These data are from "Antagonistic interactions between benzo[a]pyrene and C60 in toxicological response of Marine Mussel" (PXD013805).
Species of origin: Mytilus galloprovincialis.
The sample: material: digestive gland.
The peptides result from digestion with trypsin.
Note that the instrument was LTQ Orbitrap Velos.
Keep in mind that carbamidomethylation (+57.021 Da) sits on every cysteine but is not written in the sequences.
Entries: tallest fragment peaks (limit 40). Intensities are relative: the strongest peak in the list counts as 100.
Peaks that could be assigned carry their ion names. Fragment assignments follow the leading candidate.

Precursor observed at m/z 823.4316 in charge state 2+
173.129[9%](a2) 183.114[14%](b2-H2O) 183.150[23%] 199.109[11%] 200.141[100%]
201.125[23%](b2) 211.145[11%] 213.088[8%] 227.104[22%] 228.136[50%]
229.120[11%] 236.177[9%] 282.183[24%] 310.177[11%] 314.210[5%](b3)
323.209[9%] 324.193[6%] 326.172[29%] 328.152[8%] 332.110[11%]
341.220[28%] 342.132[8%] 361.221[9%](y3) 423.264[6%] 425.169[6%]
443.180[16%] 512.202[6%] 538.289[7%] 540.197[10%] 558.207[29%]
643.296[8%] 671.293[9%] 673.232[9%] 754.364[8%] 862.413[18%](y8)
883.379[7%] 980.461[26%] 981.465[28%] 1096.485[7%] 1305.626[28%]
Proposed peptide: SILIDLEPGTMDSVR
Posterior probability: 90%
Modifications: none; Bond coverage: 4 of 14; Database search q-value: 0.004; Species: Mytilus galloprovincialis; Observed mass: 1644.849 Da; Order not shown by the fragments: S1-I2, I4-E7, P8-D12, S13-R15